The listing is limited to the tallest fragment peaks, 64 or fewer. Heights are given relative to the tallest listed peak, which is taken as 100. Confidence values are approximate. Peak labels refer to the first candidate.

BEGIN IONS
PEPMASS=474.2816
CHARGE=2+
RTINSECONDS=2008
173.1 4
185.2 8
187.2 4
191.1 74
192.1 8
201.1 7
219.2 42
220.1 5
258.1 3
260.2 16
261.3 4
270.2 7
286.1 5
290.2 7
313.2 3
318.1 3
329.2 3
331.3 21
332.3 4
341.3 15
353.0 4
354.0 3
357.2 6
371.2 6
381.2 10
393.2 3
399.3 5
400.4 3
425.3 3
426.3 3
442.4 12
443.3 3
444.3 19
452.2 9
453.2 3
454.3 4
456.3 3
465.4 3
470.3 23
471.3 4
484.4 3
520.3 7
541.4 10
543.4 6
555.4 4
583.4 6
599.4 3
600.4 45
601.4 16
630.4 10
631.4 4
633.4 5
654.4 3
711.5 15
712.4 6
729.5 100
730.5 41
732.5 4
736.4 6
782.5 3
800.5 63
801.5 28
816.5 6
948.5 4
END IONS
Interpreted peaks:
260.2  y2 +IK
331.3  y3 +A
444.3  y4 +L
543.4  y5 +V
600.4  y6 +G
729.5  y7 +E
800.5  y8 +A
219.2  b2 +FA
801.5  b8
426.3  y4-H2O
583.4  y6-NH3
711.5  y7-H2O
782.5  y8-H2O
201.1  b2-H2O
599.4  b6-H2O
191.1  a2
601.4  y6 M+1
730.5  y7 M+1
Proposed peptide: FAEGVLAIK
Probability: 0.99
Also possible: -
Chemical formula: C45H74N10O12 | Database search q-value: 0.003 | Precursor neutral mass: 946.549 Da | Order not shown by the fragments: none

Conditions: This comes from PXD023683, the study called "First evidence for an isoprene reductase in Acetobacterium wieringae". Sample conditions: organism: enrichment culture (Acetobacterium wieringae and Comamonas sp.); material: cells; medium: H2/bicarbonate minimal medium; treatment: no isoprene; time: 10 days. Protease for the digest: trypsin. Data were collected with HCD fragmentation on Orbitrap Fusion Lumos. Fragments were measured at unit resolution, so match them within 0.5 m/z.